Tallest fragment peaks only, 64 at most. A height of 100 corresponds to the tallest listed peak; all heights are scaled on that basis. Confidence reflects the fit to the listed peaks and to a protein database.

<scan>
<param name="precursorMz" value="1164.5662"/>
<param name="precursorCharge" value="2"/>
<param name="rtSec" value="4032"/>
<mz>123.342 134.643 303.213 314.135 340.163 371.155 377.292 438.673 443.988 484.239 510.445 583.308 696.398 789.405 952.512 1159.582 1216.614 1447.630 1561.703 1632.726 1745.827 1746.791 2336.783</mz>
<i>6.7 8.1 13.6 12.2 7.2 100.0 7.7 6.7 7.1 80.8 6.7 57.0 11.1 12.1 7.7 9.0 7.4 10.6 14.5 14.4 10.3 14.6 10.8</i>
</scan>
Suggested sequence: (fo)-DLGGIVLANAC(cam)GPC(cam)IGQWDRK (90%)
Formula: C99H158N30O31S2; Error: +1.2 ppm; Explained intensity: 81%; Bond coverage: 11 of 20; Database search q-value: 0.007; Protein: Aconitate hydratase, mitochondrial (ACO2, Q99798); Location: 438-458; Order not fixed by the main ion series: D1-G3, C11-G12, P13-I15, G16-D19, R20-K21
Assigned peaks: y2 303.213; y6 789.405; y9 1159.582; y12 1447.630; y13 1561.703; y14 1632.726; y15 1745.827; b3 314.135; b4 371.155; b5 484.239; b6 583.308; b7 696.398; b10 952.512

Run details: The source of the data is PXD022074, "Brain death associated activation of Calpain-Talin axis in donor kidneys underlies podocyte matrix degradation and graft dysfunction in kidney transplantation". Sample from Homo sapiens. Sample details: run type: fraction series; material: kidney cortex biopsy, pooled; fraction: gel slice 09. The peptides come from proteins digested with trypsin. Data acquired on Q Exactive HF.